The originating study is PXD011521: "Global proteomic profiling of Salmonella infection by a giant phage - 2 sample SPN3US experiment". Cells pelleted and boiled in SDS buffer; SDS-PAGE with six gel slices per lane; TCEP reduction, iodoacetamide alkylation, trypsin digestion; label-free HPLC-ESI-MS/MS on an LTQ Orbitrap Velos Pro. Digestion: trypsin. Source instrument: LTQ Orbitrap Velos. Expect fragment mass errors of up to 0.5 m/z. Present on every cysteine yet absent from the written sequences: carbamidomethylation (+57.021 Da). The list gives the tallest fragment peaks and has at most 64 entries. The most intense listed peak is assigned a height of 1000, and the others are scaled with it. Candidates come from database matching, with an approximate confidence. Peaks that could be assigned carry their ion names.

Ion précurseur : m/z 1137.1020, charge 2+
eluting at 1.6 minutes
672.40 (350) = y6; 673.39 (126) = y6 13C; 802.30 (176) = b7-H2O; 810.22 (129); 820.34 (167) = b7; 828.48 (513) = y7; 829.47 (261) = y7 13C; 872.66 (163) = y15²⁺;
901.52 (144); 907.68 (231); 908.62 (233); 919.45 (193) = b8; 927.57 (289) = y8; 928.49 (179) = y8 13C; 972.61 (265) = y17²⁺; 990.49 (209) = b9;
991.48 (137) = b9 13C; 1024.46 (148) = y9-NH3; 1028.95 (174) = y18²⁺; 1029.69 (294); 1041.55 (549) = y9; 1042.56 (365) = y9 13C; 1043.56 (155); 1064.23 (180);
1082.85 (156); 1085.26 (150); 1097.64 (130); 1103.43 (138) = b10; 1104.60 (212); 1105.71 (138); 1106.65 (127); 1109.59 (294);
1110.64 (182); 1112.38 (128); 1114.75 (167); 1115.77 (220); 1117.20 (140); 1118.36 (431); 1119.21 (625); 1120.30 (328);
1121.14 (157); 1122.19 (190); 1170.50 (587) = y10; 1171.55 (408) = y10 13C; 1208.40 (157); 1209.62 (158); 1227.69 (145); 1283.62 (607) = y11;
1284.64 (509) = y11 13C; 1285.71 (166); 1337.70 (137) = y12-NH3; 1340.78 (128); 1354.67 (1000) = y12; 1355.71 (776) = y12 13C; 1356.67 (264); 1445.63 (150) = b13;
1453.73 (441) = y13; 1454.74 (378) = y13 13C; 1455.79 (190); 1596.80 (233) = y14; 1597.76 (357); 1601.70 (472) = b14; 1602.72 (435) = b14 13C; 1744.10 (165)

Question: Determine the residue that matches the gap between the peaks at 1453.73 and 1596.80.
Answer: Gap 143.07: glutamate (E) with methylation, residue mass 143.06.

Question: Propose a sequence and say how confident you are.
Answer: SELEAFE(+14.02)VALENVRPTVEVK, 0.90

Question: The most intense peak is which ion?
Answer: The ion y12 gives the peak at m/z 1354.67; it corresponds to the last 12 residues (ALENVRPTVEVK), charge 1+.

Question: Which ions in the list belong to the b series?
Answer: b7, b8, b9, b10, b13 and b14.

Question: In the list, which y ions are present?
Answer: y6, y7, y8, y9, y10, y11, y12, y13, y14, y15, y17 and y18.